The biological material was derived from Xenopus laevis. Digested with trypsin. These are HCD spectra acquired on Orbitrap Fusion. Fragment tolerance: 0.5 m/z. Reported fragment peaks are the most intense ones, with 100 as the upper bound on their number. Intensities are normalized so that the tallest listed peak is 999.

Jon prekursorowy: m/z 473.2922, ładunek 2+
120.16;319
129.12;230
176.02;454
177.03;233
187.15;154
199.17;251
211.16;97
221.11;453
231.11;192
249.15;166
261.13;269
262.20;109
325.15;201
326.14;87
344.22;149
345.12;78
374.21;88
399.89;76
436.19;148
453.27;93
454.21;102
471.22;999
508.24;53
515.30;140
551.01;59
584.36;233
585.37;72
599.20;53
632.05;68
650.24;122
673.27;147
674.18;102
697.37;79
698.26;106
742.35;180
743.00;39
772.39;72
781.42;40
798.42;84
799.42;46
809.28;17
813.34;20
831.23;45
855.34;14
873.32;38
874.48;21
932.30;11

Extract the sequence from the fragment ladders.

For the precursor at m/z 473.2922 in charge state 2+, the neutral mass is 944.570 Da.

The y series is read from the C-terminus and starts from water plus a proton (19.018):
y2 261.13: +242.11 = a gap that fits E + L/I, or K/Q + N (order open)
y3 374.21: +113.08 = L/I
y4 471.22: +97.01 = P
y5 584.36: +113.14 = L/I
y6 697.37: +113.01 = L/I
y7 798.42: +101.05 = T
Last y -> MH+ (whole peptide): 147.16 = F

Result: FTLLPL<gap 242.11>, incomplete where a mass is shown. Leu and Ile weigh the same, so both are written L.

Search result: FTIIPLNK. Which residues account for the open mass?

The gap of 242.11 is NK, calculated 242.138.
Whole peptide: calculated 944.570 Da, measured 944.570.

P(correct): 99%
Assigned peaks: 471.22 (y4) | 221.11 (a2) | 261.13 (y2) | 584.36 (y5) | 129.12 (y1-18) | 231.11 (b2-18) | 249.15 (b2) | 344.22 (b3-18) | 454.21 (y4-17) | 374.21 (y3) | 798.42 (y7) | 697.37 (y6) | 399.89 (y7^2+) | 585.37 (y5 isotope)